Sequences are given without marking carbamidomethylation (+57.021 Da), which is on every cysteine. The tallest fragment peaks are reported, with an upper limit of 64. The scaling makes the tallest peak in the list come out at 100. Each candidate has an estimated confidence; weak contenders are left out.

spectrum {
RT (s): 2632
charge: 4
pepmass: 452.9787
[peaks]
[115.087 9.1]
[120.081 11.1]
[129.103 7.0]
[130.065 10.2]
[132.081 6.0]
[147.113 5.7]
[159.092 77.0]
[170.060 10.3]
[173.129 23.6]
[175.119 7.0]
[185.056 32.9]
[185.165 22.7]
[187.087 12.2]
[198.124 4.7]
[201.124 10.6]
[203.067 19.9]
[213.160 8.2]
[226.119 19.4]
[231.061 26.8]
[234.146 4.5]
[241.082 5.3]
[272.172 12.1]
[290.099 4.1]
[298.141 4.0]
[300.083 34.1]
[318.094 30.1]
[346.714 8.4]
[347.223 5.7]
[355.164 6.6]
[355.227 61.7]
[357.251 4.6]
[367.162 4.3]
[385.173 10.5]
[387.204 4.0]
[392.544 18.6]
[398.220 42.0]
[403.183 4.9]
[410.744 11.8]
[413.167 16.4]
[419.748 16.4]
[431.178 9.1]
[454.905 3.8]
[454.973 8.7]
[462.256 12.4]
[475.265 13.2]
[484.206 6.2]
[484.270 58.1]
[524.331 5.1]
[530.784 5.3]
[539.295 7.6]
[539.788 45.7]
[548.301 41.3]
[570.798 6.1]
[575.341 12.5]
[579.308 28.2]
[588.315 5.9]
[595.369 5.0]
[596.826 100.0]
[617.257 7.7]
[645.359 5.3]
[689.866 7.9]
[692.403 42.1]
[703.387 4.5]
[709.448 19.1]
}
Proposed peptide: DDSIWPQEEPAIRPR (firm, 99%)
Modifications: none
Error: +0.2 ppm
Bonds covered: 10 of 14
Precursor neutral mass: 1807.886 Da
Stretches of unproven order: P10-R13
Annotation: 175.119: y1; 272.172: y2; 709.448: y6; 355.227: y6++; 419.748: y7++; 484.270: y8++; 548.301: y9++; 596.826: y10++; 398.220: y10+++; 689.866: y11++; 231.061: b2; 318.094: b3; 431.178: b4; 617.257: b5; 524.331: y4-NH3; 595.369: y5-NH3; 346.714: y6-NH3++; 410.744: y7-H2O++; 475.265: y8-H2O++; 539.295: y9-H2O++; 539.788: y9-NH3++; 588.315: y10-NH3++; 300.083: b3-H2O; 413.167: b4-H2O; 203.067: a2; 290.099: a3; 403.183: a4; 173.129: internal SI-CO; 198.124: internal PQ-CO; 201.124: internal SI; 226.119: internal PQ; 298.141: internal EPA; 355.164: internal PQE; 387.204: internal SIW; 484.206: internal PQEE; 159.092: imm(W)

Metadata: Taxonomy: Homo sapiens. The protease here was trypsin. Precursor fragmentation: HCD.